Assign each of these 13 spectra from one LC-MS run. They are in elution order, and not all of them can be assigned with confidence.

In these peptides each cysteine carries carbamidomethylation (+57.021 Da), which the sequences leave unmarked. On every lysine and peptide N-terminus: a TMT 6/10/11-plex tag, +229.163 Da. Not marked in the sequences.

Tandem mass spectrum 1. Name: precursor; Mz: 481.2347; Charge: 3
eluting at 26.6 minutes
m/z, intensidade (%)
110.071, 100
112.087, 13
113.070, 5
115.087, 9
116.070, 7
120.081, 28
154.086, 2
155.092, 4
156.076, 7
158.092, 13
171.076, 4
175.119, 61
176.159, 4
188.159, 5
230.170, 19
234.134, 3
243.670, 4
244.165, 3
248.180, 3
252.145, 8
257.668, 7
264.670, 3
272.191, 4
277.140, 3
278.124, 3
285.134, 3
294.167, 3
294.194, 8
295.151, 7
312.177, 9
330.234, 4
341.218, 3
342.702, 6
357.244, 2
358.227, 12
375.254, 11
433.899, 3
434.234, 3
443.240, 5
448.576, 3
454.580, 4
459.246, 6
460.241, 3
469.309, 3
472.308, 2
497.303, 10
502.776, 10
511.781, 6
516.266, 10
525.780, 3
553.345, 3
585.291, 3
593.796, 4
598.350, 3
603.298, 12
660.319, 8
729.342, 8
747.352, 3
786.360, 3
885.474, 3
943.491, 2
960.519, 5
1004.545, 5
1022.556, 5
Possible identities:
1) QRTS(+79.97)GSGFHR [80%]
2) QRT(+79.97)SGSGFHR [15%]
Protein: Pre-mRNA-splicing regulator WTAP (WTAP, Q15007)
Measured neutral mass: 1440.682 Da
Assigned peaks for the leading candidate:
* 175.12 = y1
* 312.18 = y2
* 459.25 = y3
* 516.27 = y4
* 603.30 = y5
* 660.32 = y6
* 358.23 = b1
* 257.67 = b2 2+
* 158.09 = y1-NH3
* 294.17 = y2-H2O
* 295.15 = y2-NH3
* 585.29 = y5-H2O
* 729.34 = y7-H3PO4
* 497.30 = b2-NH3
* 598.35 = b3-NH3
* 342.70 = b4-H3PO4 2+
* 885.47 = b7-H3PO4
* 443.24 = b7-H3PO4 2+
* 330.23 = a1
* 448.58 = precursor-H3PO4 3+
* 285.13 = FH internal
* 110.07 = imm(H)
* 112.09 = imm(R-NH3)
* 120.08 = imm(F)
* 230.17 = intact tag

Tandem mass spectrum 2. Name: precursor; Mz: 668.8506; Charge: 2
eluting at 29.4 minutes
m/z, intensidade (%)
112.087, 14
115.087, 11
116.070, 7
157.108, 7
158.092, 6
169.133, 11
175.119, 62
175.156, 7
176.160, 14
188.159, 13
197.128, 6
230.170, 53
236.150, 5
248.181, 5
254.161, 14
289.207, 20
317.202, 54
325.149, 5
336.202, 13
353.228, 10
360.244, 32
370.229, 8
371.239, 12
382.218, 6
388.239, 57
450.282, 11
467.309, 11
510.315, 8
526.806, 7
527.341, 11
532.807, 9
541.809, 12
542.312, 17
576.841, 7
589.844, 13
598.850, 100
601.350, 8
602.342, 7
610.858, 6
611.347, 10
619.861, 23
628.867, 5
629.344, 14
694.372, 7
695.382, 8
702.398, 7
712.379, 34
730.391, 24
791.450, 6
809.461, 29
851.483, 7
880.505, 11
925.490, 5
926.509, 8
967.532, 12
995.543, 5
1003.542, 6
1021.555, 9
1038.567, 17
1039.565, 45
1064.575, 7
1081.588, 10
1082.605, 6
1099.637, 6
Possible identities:
1) SAPGST(+79.97)PVRR [98%]
Share of listed intensity explained: 45%
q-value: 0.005
Protein: DNA polymerase epsilon catalytic subunit A (POLE, Q07864)
Measured neutral mass: 1335.687 Da
Residues the ladder does not order: P3-G4, P7-R9
Assigned peaks:
* 175.12 = y1
* 527.34 = y4
* 317.20 = b1
* 388.24 = b2
* 542.31 = b4
* 629.34 = b5
* 157.11 = y1-H2O
* 158.09 = y1-NH3
* 510.32 = y4-NH3
* 851.48 = y8-H3PO4
* 370.23 = b2-H2O
* 712.38 = b6-H3PO4
* 532.81 = b9-H3PO4 2+
* 289.21 = a1
* 360.24 = a2
* 601.35 = a5
* 619.86 = precursor-H3PO4 2+
* 353.23 = PVR internal
* 112.09 = imm(R-NH3)
* 230.17 = intact tag

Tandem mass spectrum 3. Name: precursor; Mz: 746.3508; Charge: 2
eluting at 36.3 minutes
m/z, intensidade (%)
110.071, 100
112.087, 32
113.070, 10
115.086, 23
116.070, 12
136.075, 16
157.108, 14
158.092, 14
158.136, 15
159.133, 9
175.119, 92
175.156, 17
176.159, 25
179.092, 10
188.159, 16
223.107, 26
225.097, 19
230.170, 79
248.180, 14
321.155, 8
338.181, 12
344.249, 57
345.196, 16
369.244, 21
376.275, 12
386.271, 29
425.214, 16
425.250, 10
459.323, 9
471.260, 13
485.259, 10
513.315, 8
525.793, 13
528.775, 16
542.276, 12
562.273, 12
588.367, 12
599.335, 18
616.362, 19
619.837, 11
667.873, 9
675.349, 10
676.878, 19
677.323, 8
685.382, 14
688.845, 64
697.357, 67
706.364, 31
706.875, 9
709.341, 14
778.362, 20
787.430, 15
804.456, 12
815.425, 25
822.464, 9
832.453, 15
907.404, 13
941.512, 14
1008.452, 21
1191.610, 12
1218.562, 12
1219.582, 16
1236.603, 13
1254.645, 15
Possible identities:
1) RTES(+79.97)FHSYR [99%]
Share of listed intensity explained: 52%
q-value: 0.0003
Protein: BTB/POZ domain-containing protein KCTD3 (KCTD3, Q9Y597)
Measured neutral mass: 1490.687 Da
Residues the ladder does not order: T2-E3
Assigned peaks:
* 175.12 = y1
* 338.18 = y2
* 425.21 = y3
* 562.27 = y4
* 709.34 = y5
* 386.27 = b1
* 616.36 = b3
* 157.11 = y1-H2O
* 158.09 = y1-NH3
* 321.16 = y2-NH3
* 778.36 = y6-H3PO4
* 907.40 = y7-H3PO4
* 1008.45 = y8-H3PO4
* 599.34 = b3-NH3
* 685.38 = b4-H3PO4
* 832.45 = b5-H3PO4
* 485.26 = b6-H3PO4 2+
* 528.78 = b7-H3PO4 2+
* 459.32 = a2
* 588.37 = a3
* 697.36 = precursor-H3PO4 2+
* 225.10 = HS internal
* 110.07 = imm(H)
* 112.09 = imm(R-NH3)
* 136.08 = imm(Y)
* 230.17 = intact tag

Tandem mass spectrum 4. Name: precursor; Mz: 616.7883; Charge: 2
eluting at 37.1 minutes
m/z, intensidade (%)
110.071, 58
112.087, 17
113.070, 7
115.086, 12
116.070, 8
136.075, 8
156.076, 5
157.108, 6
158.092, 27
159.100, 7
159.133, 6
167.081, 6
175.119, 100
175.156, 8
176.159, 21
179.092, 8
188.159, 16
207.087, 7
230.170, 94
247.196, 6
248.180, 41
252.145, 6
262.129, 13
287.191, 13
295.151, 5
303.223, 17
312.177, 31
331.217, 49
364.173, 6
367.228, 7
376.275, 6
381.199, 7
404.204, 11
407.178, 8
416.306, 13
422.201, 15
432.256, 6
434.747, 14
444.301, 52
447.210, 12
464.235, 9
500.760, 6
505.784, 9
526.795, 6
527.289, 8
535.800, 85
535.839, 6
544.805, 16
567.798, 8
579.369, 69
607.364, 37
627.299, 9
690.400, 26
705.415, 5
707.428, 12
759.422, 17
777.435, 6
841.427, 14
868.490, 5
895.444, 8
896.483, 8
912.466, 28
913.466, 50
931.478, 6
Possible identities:
1) TLYM(+15.99)S(+79.97)HR [99%]
Share of listed intensity explained: 51%
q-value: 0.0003
Protein: Extended synaptotagmin-1 (ESYT1, Q9BSJ8)
Measured neutral mass: 1231.562 Da
Residues the ladder does not order: M4-S5
Assigned peaks:
* 175.12 = y1
* 312.18 = y2
* 331.22 = b1
* 444.30 = b2
* 607.36 = b3
* 157.11 = y1-H2O
* 158.09 = y1-NH3
* 295.15 = y2-NH3
* 381.20 = y3-H3PO4
* 690.40 = b4-CH4SO
* 303.22 = a1
* 416.31 = a2
* 579.37 = a3
* 567.80 = precursor-H3PO4 2+
* 110.07 = imm(H)
* 112.09 = imm(R-NH3)
* 136.08 = imm(Y)
* 230.17 = intact tag

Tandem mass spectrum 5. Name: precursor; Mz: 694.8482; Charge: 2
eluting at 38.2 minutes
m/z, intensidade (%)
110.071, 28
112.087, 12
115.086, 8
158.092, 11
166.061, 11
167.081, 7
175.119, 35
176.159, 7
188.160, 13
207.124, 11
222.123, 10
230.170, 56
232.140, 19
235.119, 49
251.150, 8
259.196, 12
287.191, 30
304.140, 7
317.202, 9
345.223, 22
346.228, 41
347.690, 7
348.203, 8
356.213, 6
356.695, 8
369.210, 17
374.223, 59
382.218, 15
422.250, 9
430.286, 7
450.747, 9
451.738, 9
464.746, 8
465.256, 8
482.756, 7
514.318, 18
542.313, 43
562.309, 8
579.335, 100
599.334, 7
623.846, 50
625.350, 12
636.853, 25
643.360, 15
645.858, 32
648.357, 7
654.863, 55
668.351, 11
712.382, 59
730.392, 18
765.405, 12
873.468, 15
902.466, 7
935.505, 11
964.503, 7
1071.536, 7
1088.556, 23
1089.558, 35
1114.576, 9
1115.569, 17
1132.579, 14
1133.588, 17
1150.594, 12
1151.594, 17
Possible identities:
1) GSPATS(+79.97)PHLGR [99%]
Share of listed intensity explained: 57%
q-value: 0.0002
Protein: Ras and Rab interactor 1 (RIN1, Q13671)
Measured neutral mass: 1387.682 Da
Residues the ladder does not order: P3-A4, P7-H8
Assigned peaks:
* 175.12 = y1
* 232.14 = y2
* 345.22 = y3
* 579.34 = y5
* 287.19 = b1
* 374.22 = b2
* 542.31 = b4
* 643.36 = b5
* 158.09 = y1-NH3
* 465.26 = y4-NH3
* 562.31 = y5-NH3
* 648.36 = y6-H3PO4
* 356.21 = b2-H2O
* 625.35 = b5-H2O
* 712.38 = b6-H3PO4
* 259.20 = a1
* 346.23 = a2
* 514.32 = a4
* 645.86 = precursor-H3PO4 2+
* 207.12 = PH-CO internal
* 235.12 = PH internal
* 251.15 = HL internal
* 348.20 = PHL internal
* 110.07 = imm(H)
* 112.09 = imm(R-NH3)
* 230.17 = intact tag

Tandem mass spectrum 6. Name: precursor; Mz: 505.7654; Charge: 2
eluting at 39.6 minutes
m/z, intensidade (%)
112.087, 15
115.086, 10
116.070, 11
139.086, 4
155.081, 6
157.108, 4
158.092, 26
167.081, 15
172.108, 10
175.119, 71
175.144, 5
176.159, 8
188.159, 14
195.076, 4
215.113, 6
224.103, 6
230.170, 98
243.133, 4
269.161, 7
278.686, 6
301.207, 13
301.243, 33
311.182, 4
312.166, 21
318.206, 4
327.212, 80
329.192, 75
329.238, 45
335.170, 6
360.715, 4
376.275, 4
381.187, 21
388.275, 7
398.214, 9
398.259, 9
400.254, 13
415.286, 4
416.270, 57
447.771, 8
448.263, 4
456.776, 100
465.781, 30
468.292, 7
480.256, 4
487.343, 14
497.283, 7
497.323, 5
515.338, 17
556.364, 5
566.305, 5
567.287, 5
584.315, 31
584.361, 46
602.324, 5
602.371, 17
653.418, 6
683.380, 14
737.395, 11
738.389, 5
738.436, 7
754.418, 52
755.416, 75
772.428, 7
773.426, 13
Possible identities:
1) VSVS(+79.97)PGR [99%]
Share of listed intensity explained: 58%
Protein: Serine/arginine repetitive matrix protein 1 (SRRM1, Q8IYB3)
Measured neutral mass: 1009.516 Da
Residues the ladder does not order: P5-G6
Assigned peaks:
* 175.12 = y1
* 329.19 = y3
* 329.24 = b1
* 416.27 = b2
* 515.34 = b3
* 157.11 = y1-H2O
* 158.09 = y1-NH3
* 215.11 = y2-NH3
* 311.18 = y3-H2O
* 312.17 = y3-NH3
* 398.21 = y4-H3PO4
* 497.28 = y5-H3PO4
* 584.32 = y6-H3PO4
* 398.26 = b2-H2O
* 497.32 = b3-H2O
* 584.36 = b4-H3PO4
* 738.44 = b6-H3PO4
* 301.24 = a1
* 388.28 = a2
* 487.34 = a3
* 456.78 = precursor-H3PO4 2+
* 155.08 = PG internal
* 112.09 = imm(R-NH3)
* 230.17 = intact tag

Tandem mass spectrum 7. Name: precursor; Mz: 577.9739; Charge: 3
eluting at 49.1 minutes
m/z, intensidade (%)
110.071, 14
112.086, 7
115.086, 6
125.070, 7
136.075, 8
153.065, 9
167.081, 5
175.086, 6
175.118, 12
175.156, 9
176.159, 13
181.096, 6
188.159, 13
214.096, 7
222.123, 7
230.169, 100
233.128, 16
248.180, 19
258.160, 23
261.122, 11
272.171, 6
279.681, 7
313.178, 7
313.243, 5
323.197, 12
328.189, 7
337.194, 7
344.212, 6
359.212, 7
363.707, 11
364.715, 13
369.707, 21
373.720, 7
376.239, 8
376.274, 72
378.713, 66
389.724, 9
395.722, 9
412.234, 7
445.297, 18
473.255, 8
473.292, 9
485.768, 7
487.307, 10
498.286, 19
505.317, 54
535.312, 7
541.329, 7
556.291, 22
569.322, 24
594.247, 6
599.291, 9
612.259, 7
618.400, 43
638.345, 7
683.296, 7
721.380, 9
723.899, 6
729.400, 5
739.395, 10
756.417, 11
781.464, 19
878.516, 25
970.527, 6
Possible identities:
1) ERAST(+79.97)PYIEK [55%]
2) ERAS(+79.97)TPYIEK [40%]
Protein: FAST kinase domain-containing protein 4 (TBRG4, Q969Z0)
Measured neutral mass: 1730.900 Da
Assigned peaks for the leading candidate:
* 376.27 = y1
* 505.32 = y2
* 618.40 = y3
* 781.46 = y4
* 878.52 = y5
* 359.21 = b1
* 258.16 = b2 2+
* 337.19 = b4 2+
* 487.31 = y2-H2O
* 498.29 = b2-NH3
* 569.32 = b3-NH3
* 328.19 = b4-H2O 2+
* 756.42 = b5-H3PO4
* 378.71 = b5-H3PO4 2+
* 233.13 = PY-CO internal
* 261.12 = PY internal
* 112.09 = imm(R-NH3)
* 136.08 = imm(Y)
* 230.17 = intact tag

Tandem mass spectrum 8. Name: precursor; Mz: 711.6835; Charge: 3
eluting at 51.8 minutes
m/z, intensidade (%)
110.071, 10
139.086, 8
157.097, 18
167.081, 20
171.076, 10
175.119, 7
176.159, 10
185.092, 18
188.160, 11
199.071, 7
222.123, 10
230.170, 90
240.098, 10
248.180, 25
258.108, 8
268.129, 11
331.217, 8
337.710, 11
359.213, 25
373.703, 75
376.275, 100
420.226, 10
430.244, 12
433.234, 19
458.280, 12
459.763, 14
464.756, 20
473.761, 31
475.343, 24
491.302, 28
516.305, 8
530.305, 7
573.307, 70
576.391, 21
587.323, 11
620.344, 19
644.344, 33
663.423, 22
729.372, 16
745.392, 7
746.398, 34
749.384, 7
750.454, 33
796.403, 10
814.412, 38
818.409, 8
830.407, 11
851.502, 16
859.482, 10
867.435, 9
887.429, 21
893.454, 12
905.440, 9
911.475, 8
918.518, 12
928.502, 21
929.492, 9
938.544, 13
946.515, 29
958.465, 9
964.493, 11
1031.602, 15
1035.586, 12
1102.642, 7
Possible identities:
1) RASSDLSIASS(+79.97)EEDK [65%]
2) RASSDLSIAS(+79.97)SEEDK [25%]
Protein: STE20-like serine/threonine-protein kinase (SLK, Q9H2G2)
Measured neutral mass: 2132.029 Da
Assigned peaks for the leading candidate:
* 376.28 = y1
* 491.30 = y2
* 620.34 = y3
* 749.38 = y4
* 746.40 = b5
* 373.70 = b5 2+
* 859.48 = b6
* 430.24 = b6 2+
* 946.52 = b7
* 473.76 = b7 2+
* 530.31 = b8 2+
* 818.41 = y5-H3PO4
* 905.44 = y6-H3PO4
* 729.37 = b5-NH3
* 928.50 = b7-H2O
* 929.49 = b7-NH3
* 464.76 = b7-H2O 2+
* 830.41 = b14-H3PO4 2+
* 918.52 = a7
* 230.17 = intact tag

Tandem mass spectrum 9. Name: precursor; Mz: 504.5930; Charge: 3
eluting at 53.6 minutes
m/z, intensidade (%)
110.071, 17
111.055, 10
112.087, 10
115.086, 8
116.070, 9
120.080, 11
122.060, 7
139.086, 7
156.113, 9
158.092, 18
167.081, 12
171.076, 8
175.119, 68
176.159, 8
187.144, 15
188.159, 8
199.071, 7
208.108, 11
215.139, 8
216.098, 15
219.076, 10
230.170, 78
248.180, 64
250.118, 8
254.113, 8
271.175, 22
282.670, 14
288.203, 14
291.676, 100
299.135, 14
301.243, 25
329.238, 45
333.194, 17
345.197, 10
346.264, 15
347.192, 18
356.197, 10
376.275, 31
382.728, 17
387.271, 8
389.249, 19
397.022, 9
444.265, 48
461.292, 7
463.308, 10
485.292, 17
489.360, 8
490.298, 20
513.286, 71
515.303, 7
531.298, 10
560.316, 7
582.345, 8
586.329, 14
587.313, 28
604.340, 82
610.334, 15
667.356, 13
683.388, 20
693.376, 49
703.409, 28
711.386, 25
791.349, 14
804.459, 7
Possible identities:
1) VDS(+79.97)PTVNTTLR [98%]
Share of listed intensity explained: 52%
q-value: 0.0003
Protein: Kinesin light chain 2 (KLC2, Q9H0B6)
Measured neutral mass: 1510.757 Da
Residues the ladder does not order: S3-P4
Assigned peaks:
* 175.12 = y1
* 288.20 = y2
* 389.25 = y3
* 490.30 = y4
* 604.34 = y5
* 703.41 = y6
* 804.46 = y7
* 329.24 = b1
* 444.27 = b2
* 158.09 = y1-NH3
* 271.18 = y2-NH3
* 586.33 = y5-H2O
* 587.31 = y5-NH3
* 513.29 = b3-H3PO4
* 610.33 = b4-H3PO4
* 711.39 = b5-H3PO4
* 791.35 = b5-H2O
* 301.24 = a1
* 187.14 = TL-CO internal
* 215.14 = TL internal
* 216.10 = NT internal
* 112.09 = imm(R-NH3)
* 230.17 = intact tag

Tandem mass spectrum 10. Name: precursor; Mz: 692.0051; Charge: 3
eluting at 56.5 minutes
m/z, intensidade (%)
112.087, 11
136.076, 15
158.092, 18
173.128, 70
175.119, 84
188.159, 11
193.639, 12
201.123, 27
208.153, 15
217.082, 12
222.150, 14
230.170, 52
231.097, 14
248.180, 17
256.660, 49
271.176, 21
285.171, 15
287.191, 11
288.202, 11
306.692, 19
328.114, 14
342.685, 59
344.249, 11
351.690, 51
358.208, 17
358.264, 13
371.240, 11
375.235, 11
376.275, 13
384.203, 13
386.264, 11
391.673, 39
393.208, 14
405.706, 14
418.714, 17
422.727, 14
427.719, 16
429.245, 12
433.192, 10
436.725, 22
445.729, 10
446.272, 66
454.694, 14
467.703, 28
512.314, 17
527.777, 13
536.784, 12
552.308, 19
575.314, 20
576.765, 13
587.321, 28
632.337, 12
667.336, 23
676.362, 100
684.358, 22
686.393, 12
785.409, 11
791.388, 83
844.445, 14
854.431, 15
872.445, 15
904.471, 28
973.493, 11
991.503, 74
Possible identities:
1) RGS(+79.97)GDTSISIDTEASIR [99%]
Share of listed intensity explained: 69%
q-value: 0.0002
Protein: Leucine-rich repeat flightless-interacting protein 1 (LRRFIP1, Q32MZ4)
Measured neutral mass: 2072.993 Da
Residues the ladder does not order: S3-D5, T6-I8
Assigned peaks:
* 175.12 = y1
* 288.20 = y2
* 375.24 = y3
* 446.27 = y4
* 575.31 = y5
* 676.36 = y6
* 791.39 = y7
* 904.47 = y8
* 991.50 = y9
* 193.64 = b1 2+
* 222.15 = b2 2+
* 391.67 = b5 2+
* 158.09 = y1-NH3
* 271.18 = y2-NH3
* 358.21 = y3-NH3
* 429.25 = y4-NH3
* 973.49 = y9-H2O
* 512.31 = b3-H3PO4
* 256.66 = b3-H3PO4 2+
* 285.17 = b4-H3PO4 2+
* 684.36 = b5-H3PO4
* 342.69 = b5-H3PO4 2+
* 785.41 = b6-H3PO4
* 393.21 = b6-H3PO4 2+
* 433.19 = b6-H2O 2+
* 872.45 = b7-H3PO4
* 436.73 = b7-H3PO4 2+
* 536.78 = b9-H3PO4 2+
* 576.77 = b9-H2O 2+
* 173.13 = SI-CO internal
* 201.12 = SI internal
* 217.08 = DT internal
* 231.10 = TE internal
* 112.09 = imm(R-NH3)
* 230.17 = intact tag

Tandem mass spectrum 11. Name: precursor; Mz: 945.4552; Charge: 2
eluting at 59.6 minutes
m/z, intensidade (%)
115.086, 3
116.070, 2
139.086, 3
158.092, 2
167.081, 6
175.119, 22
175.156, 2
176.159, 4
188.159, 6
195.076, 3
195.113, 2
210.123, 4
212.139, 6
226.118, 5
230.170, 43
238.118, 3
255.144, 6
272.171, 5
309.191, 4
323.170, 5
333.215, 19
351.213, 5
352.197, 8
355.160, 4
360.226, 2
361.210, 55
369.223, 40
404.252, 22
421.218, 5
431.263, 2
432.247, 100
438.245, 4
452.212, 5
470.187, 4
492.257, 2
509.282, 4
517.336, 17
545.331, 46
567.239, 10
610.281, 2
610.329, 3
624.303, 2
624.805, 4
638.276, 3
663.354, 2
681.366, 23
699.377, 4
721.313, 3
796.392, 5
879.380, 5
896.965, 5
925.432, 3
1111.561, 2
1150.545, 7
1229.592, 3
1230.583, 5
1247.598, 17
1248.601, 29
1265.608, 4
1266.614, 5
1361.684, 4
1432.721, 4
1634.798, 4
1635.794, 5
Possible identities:
1) MALPPQEDATAS(+79.97)PPR [80%]
2) MALPPQEDAT(+79.97)ASPPR [20%]
Protein: Serine/arginine repetitive matrix protein 2 (SRRM2, Q9UQ35)
Measured neutral mass: 1888.896 Da
Assigned peaks for the leading candidate:
* 175.12 = y1
* 272.17 = y2
* 369.22 = y3
* 361.21 = b1
* 432.25 = b2
* 545.33 = b3
* 1111.56 = b8
* 158.09 = y1-NH3
* 255.14 = y2-NH3
* 351.21 = y3-H2O
* 352.20 = y3-NH3
* 438.25 = y4-H3PO4
* 509.28 = y5-H3PO4
* 610.33 = y6-H3PO4
* 681.37 = y7-H3PO4
* 796.39 = y8-H3PO4
* 925.43 = y9-H3PO4
* 567.24 = y10-H2O 2+
* 1150.55 = y11-H3PO4
* 1247.60 = y12-H3PO4
* 624.30 = y12-H3PO4 2+
* 721.31 = y13-NH3 2+
* 1266.61 = b10-NH3
* 333.22 = a1
* 404.25 = a2
* 517.34 = a3
* 195.11 = PP internal
* 226.12 = PQ internal
* 323.17 = PPQ internal
* 355.16 = PQE internal
* 452.21 = PPQE internal
* 470.19 = PQED internal
* 638.28 = PPQEDA internal
* 230.17 = intact tag

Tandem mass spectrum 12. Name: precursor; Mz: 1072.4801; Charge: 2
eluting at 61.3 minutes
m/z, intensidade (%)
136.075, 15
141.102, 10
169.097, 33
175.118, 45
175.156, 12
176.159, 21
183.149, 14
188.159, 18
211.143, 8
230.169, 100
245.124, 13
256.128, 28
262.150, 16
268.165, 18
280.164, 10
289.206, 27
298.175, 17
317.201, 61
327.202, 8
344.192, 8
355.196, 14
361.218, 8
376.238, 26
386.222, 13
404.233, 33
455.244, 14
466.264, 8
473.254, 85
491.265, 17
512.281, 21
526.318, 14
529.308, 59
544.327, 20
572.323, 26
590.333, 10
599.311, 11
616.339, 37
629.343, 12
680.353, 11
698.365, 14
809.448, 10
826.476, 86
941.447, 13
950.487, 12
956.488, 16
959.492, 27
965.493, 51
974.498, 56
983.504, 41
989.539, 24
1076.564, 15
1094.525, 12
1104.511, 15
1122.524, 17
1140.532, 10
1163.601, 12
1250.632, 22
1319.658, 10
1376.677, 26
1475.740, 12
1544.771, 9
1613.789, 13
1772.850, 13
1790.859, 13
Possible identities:
1) SSS(+79.97)VGS(+79.97)SSSYPISPAVSR [90%]
Share of listed intensity explained: 68%
Protein: Plectin (PLEC, Q15149)
Measured neutral mass: 2142.946 Da
Residues the ladder does not order: S3-S6, P11-I12, P14-A15
Assigned peaks:
* 175.12 = y1
* 262.15 = y2
* 361.22 = y3
* 529.31 = y5
* 616.34 = y6
* 826.48 = y8
* 989.54 = y9
* 1076.56 = y10
* 1163.60 = y11
* 1250.63 = y12
* 317.20 = b1
* 404.23 = b2
* 245.12 = y2-NH3
* 344.19 = y3-NH3
* 512.28 = y5-NH3
* 599.31 = y6-NH3
* 809.45 = y8-NH3
* 1319.66 = y13-H3PO4
* 1376.68 = y14-H3PO4
* 1475.74 = y15-H3PO4
* 386.22 = b2-H2O
* 473.25 = b3-H3PO4
* 572.32 = b4-H3PO4
* 629.34 = b5-H3PO4
* 289.21 = a1
* 376.24 = a2
* 141.10 = PA-CO internal
* 169.10 = PA internal
* 183.15 = PI-CO internal
* 211.14 = PI internal
* 256.13 = SPA internal
* 268.17 = PAV internal
* 280.16 = PIS-H2O internal
* 298.18 = PIS internal
* 355.20 = SPAV internal
* 466.26 = PISPA internal
* 136.08 = imm(Y)
* 230.17 = intact tag

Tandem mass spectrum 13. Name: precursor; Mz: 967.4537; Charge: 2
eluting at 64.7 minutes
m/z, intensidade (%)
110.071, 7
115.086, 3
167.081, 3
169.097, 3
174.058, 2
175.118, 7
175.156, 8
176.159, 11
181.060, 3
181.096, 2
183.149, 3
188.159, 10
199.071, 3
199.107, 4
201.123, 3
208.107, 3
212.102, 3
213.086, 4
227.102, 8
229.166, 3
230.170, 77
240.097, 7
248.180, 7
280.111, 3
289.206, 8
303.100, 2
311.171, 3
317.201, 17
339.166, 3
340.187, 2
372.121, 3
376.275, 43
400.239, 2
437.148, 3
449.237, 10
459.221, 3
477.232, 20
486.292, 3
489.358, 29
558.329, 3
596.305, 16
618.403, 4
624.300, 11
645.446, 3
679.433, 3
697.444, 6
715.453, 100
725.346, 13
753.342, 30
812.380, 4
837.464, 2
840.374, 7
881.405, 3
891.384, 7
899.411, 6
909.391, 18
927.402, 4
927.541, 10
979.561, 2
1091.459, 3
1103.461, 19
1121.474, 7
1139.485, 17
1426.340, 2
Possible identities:
1) SCFESS(+79.97)PDPELK [98%]
Share of listed intensity explained: 71%
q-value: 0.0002
Protein: Serine/arginine repetitive matrix protein 2 (SRRM2, Q9UQ35)
Measured neutral mass: 1932.893 Da
Residues the ladder does not order: P7-D8
Assigned peaks:
* 376.28 = y1
* 489.36 = y2
* 618.40 = y3
* 715.45 = y4
* 927.54 = y6
* 317.20 = b1
* 477.23 = b2
* 624.30 = b3
* 753.34 = b4
* 840.37 = b5
* 697.44 = y4-H2O
* 459.22 = b2-H2O
* 909.39 = b6-H3PO4
* 1121.47 = b8-H3PO4
* 289.21 = a1
* 449.24 = a2
* 596.31 = a3
* 725.35 = a4
* 812.38 = a5
* 199.11 = PE-CO internal
* 213.09 = PD internal
* 227.10 = PE internal
* 340.19 = PEL internal
* 437.15 = CFE internal
* 230.17 = intact tag

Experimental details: In terms of species, the sample is from Homo sapiens. Experimental condition: strain: KKU-100; material: biliary tract cancer cells; extract: IMAC phosphopeptide enrichment. Protease: trypsin. Spectra were acquired on Q Exactive.